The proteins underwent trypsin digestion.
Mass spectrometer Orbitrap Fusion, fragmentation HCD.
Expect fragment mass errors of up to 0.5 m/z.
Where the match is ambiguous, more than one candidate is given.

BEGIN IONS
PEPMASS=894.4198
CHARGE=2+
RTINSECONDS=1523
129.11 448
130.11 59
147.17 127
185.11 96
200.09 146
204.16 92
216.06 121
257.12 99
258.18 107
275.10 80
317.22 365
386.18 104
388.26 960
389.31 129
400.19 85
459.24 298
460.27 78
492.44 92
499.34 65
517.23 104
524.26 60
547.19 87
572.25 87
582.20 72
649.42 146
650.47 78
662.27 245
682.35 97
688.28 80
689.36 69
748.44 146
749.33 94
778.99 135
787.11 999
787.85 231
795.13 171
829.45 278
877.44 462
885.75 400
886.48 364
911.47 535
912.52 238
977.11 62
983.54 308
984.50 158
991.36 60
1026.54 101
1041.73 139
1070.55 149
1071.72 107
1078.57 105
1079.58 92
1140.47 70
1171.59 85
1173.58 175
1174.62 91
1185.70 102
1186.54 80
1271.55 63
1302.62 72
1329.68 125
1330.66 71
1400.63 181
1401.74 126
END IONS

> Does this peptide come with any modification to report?
No.

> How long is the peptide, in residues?
The peptide is 15 residues long.

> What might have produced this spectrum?
AQMQNHSLEMTLEQK [0.90]

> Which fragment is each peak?
129.11: y1-H2O+ | 147.17: y1+ | 200.09: b2+ | 257.12: y2-H2O+ | 258.18: y2-NH3+ | 275.10: y2+ | 386.18: y3-H2O+ | 459.24: b4+ | 460.27: b4+ isotope | 499.34: y4-H2O+ | 517.23: y4+ | 682.35: a6+ | 795.13: y13++ | 885.75: precursor-H2O++ | 991.36: y8+ | 1078.57: y9+ | 1271.55: b11+ | 1329.68: y11+ | 1330.66: y11+ isotope

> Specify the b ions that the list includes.
b2, b4 and b11.

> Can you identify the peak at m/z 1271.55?
The identity of the m/z 1271.55 peak is b11+: the first 11 residues (AQMQNHSLEMT), charge 1+.